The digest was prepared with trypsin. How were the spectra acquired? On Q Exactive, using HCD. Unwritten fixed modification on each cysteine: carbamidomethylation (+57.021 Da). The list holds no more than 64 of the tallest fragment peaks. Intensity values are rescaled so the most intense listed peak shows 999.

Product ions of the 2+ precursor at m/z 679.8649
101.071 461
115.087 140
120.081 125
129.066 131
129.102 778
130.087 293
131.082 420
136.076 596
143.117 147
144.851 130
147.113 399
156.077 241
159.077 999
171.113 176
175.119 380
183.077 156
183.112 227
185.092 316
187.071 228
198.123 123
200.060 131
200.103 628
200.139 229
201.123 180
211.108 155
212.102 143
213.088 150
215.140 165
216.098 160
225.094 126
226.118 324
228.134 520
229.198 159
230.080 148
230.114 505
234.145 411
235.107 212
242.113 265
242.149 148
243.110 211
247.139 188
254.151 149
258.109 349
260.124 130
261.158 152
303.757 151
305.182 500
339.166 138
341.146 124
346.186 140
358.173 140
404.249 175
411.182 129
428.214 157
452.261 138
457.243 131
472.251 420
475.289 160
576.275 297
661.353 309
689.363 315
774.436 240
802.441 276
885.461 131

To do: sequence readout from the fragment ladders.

With m/z 679.8649 and charge 2+, the precursor has a neutral mass of 1357.715 Da.

y fragments, read from the C-terminus, starting with one water and one proton (19.018):
y1 147.113: +128.095 = K
y2 234.145: +87.032 = S
y3 305.182: +71.037 = A
y4 404.249: +99.067 = V
y5 475.289: +71.040 = A
y(n) 661.353: +186.064 = a gap that may be W, or A + D, or E + G (this step gives no order)
y(n) 774.436: +113.083 = L/I
From the final y ion to the full peptide (MH+): 584.29 = unidentified residues

b ions in order from the N-terminus, measured from a proton (1.007):
b2 159.077: +158.070 = a gap that may be A + S, or G + T (this step gives no order)
b3 230.114: +71.037 = A
b4 358.173: +128.059 = Q
b5 457.243: +99.070 = V

Across the two ladders, b 457.243 to the complement of y 774.436: 128.05 = Q

These singly charged ions give only part of the sequence: <gap 158.070>AQVQL<gap 186.064>AVASK. Leu and Ile weigh the same, so both are written L.

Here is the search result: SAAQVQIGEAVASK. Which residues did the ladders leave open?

Gap 158.070 -> SA (158.069)
Gap 186.064 -> GE (186.064)
Its calculated mass is 1357.720 Da, and the precursor gives 1357.715.

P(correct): 99%
Fragment annotation: Q immonium (101.07), y1-H2O (129.10), y1-NH3 (130.09), a2 (131.08), y1 (147.11), b2 (159.08), b3-H2O (212.10), b3 (230.11), y2 (234.15), int AVA (242.15), int GEA (258.11), y3 (305.18), b4-NH3 (341.15), b4 (358.17), y4 (404.25), int QIGE (428.21), b5 (457.24), y5 (475.29), y7 (661.35), y8 (774.44), y9-NH3 (885.46)